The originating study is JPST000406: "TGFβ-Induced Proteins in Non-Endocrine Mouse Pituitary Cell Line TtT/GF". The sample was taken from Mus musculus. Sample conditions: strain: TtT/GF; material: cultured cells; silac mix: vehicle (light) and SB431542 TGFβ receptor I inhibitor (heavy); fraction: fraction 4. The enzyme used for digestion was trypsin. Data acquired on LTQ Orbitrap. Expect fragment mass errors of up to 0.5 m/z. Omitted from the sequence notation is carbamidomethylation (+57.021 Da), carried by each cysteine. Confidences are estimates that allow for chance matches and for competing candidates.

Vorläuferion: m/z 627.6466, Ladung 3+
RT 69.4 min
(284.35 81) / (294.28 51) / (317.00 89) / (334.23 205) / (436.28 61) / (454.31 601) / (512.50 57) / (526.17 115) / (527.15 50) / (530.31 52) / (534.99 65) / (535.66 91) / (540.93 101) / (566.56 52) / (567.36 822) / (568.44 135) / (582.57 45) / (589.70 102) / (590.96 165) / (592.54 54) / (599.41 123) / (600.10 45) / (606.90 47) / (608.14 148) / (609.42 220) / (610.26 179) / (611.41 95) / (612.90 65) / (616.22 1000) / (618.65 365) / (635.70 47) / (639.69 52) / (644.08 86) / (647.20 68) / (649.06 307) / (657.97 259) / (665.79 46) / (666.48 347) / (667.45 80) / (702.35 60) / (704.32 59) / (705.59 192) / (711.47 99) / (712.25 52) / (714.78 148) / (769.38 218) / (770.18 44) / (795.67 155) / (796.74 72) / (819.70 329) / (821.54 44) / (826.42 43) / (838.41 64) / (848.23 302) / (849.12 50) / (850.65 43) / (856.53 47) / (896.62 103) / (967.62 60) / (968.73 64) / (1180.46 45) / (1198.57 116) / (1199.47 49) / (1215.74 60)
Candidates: {"WGTDEDK(+6.02)FTEVLCLR(+6.02)": "99%"}
Chemical formula: C70[13C]12H125N21O27S; Monoisotopic mass: 1879.9177 Da; Precursor mass error: +0.1 ppm; Matched intensity: 55%; Bond coverage: 13 of 14; Taxon: Mus musculus; Residues whose order the peaks leave open: L14-R15
Annotated peaks:
y4(2+) 284.35
y2 294.28
y3-18 436.28
y3 454.31
y4 567.36
y4 M+1 568.44
y9(2+) 589.70
b10-18(2+) 599.41
y10(2+) 647.20
b11-18(2+) 649.06
b11(2+) 657.97
y5 666.48
y5 M+1 667.45
b6 704.32
b12-18(2+) 705.59
y11(2+) 711.47
b12(2+) 714.78
y12(2+) 769.38
y6 795.67
y6 M+1 796.74
y13(2+) 819.70
b7 838.41
y14(2+) 848.23
y7 896.62
b10-17 1198.57
b10-17 M+1 1199.47
b10 1215.74